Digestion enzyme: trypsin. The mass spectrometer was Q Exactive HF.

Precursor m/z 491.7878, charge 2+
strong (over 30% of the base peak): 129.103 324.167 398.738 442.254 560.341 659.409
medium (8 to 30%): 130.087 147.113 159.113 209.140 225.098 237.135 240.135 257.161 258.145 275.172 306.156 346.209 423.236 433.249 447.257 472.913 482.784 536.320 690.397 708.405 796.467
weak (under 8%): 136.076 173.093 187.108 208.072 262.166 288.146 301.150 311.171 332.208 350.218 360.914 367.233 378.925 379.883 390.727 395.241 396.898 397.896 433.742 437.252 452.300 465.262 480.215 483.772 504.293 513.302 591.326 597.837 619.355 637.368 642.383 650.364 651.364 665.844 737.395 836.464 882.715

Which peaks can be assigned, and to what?
y1-H2O+ 129.103 | y1-NH3+ 130.087 | y1+ 147.113 | a2+ 159.113 | internal TA 173.093 | b2+ 187.108 | internal HV-CO 209.140 | internal SH 225.098 | internal HV 237.135 | y2-H2O+ 257.161 | y2-NH3+ 258.145 | y2+ 275.172 | internal TAQ 301.150 | b3-H2O+ 306.156 | b3+ 324.167 | y3+ 346.209 | internal HVI 350.218 | a4+ 395.241 | y7++ 398.738 | b4+ 423.236 | y8-H2O++ 433.249 | y8-NH3++ 433.742 | internal SHVI 437.252 | y8++ 442.254 | y4+ 447.257 | precursor-H2O++ 482.784 | b5+ 536.320 | y5+ 560.341 | b6-H2O+ 619.355 | b6+ 637.368 | y6-NH3+ 642.383 | y6+ 659.409 | b7-H2O+ 690.397 | b7+ 708.405 | y7+ 796.467 | b8+ 836.464

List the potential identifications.
- VSHVITAQK [99%]

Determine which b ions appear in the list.
b2, b3, b4, b5, b6, b7 and b8.

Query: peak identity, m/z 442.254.
m/z 442.254 = y8++; the last 8 residues (SHVITAQK), charge 2+.

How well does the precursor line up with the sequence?
Theory gives m/z 491.7876; the error is then +0.3 ppm.

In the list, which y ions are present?
y1, y2, y3, y4, y5, y6, y7 and y8.